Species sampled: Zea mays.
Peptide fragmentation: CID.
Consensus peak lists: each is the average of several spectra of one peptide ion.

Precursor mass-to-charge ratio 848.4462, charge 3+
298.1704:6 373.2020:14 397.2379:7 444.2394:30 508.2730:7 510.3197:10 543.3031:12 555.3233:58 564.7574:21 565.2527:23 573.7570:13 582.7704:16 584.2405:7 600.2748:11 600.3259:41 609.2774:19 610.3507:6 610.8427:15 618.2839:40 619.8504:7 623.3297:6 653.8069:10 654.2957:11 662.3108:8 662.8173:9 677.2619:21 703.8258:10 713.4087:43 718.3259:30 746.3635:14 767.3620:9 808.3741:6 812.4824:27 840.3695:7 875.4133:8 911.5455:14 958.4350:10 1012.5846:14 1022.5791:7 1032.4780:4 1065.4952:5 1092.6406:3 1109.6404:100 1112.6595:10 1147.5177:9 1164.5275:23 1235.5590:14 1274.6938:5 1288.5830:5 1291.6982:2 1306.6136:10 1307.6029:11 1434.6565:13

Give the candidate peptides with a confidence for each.
1. KYPDLEETSTAAQPTVVLGVAPEK (99%)

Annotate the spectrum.
y11 (1109.6404); y11++ (555.3233); y7 (713.4087); y6 (600.3259); b11++ (618.2839); y4 (444.2394); y8 (812.4824); b10 (1164.5275); b11-H2O++ (609.2774); b10++ (582.7704); y12-NH3++ (610.8427); y10 (1012.5846); b11 (1235.5590); y9 (911.5455); b6 (746.3635); y3 (373.2020); b10-H2O++ (573.7570); b13 (1434.6565); y5 (543.3031); b12 M+1 (1307.6029); internal PTVVL (510.3197); b12 (1306.6136); b8-H2O (958.4350); b12++ (653.8069); b7 (875.4133); internal PTVV (397.2379); internal PDLEE (584.2405); b15-NH3++ (808.3741); y12-H2O++ (610.3507); internal PTV (298.1704); b12-H2O (1288.5830); y13-NH3 (1291.6982)

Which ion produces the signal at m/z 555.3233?
m/z 555.3233 corresponds to y11++, i.e. the last 11 residues (PTVVLGVAPEK), charge 2+.